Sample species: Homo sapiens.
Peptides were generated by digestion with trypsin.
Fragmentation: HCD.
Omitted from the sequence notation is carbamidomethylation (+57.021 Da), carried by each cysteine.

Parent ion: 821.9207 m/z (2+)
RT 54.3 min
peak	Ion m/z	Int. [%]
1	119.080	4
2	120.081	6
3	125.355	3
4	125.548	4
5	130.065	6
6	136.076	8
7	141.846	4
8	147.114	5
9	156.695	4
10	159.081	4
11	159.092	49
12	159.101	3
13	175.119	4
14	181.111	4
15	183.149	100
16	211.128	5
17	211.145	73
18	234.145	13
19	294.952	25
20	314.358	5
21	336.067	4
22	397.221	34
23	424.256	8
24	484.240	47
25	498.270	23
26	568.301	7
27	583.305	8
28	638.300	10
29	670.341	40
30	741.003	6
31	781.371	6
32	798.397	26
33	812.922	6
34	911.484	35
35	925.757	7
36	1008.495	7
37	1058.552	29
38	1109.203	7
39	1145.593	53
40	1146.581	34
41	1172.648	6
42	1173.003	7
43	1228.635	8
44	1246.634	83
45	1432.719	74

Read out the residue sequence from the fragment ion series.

Precursor m/z 821.9207, charge 2+, neutral mass 1641.827 Da.

y series, C-terminal end first, starting from the mass of water plus a proton (19.018):
y1 147.114: +128.096 = K
y2 234.145: +87.031 = S
y4 484.240: +250.095 = a gap that fits S + Y (order open)
y5 583.305: +99.065 = V
y6 670.341: +87.036 = S
y7 798.397: +128.056 = Q
y8 911.484: +113.087 = L/I
y9 1058.552: +147.068 = F
y10 1145.593: +87.041 = S
y12 1432.719: +287.126 = a gap that fits M + R, or T + W (order open)
Difference between MH+ and the last y ion: 210.12 = a gap, left open

b series, N-terminal residue first, counted from a proton (1.007):
b2 211.145: +210.138 = a gap that fits L/I + P (order open)
b3 397.221: +186.076 = W
b4 498.270: +101.049 = T
b? 1246.634: +748.364 = a gap, left open
MH+ minus water minus the last b ion: 378.19 = a gap, left open

Across the two ladders, b 1246.634 to the complement of y 484.240: 87.03 = S
Across the two ladders, b 1246.634 to the complement of y 234.145: 163.06 = Y

Reading, N- to C-terminus: <210.138>WTSFLQSVSYSK (unresolved stretches are given as masses). Mass does not tell L from I, so L stands for either.

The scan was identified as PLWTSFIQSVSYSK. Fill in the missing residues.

The gap of 210.138 is PL, calculated 210.137.
The peptide's calculated mass is 1641.840 Da.

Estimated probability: 90%
What each peak is: 120.081 imm F, 136.076 imm Y, 147.114 y1+, 159.092 imm W, 183.149 a2+, 211.145 b2+, 234.145 y2+, 397.221 b3+, 484.240 y4+, 498.270 b4+, 583.305 y5+, 670.341 y6+, 781.371 y7-NH3+, 798.397 y7+, 812.922 parent-H2O++, 911.484 y8+, 1058.552 y9+, 1145.593 y10+, 1228.635 b11-H2O+, 1246.634 b11+, 1432.719 y12+